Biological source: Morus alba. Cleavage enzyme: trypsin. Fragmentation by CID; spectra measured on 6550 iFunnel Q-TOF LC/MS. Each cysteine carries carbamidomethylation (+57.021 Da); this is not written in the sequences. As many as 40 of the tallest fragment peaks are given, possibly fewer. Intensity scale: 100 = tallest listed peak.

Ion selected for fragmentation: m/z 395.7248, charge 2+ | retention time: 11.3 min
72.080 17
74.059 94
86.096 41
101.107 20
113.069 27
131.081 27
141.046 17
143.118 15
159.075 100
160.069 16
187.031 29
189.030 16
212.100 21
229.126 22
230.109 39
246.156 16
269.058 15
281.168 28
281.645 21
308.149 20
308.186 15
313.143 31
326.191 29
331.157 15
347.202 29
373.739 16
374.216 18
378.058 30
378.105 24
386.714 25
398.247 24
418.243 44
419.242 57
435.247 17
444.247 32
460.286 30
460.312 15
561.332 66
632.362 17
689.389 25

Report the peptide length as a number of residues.
8 residues.

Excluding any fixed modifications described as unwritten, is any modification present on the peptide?
No.

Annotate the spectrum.
y2	246.156
y3	347.202
y4	460.286
y5	561.332
y5²⁺	281.168
y6	632.362
y7	689.389
b2	159.075
b3	230.109
b4	331.157
b5	444.247
y2-NH3	229.126
b3-H2O	212.100
b4-H2O	313.143
a1	74.059
a2	131.081
prec-H2O²⁺	386.714
imm(L/I)	86.096

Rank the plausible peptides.
TGATITAR
ID confidence: 0.99
Runners-up: none close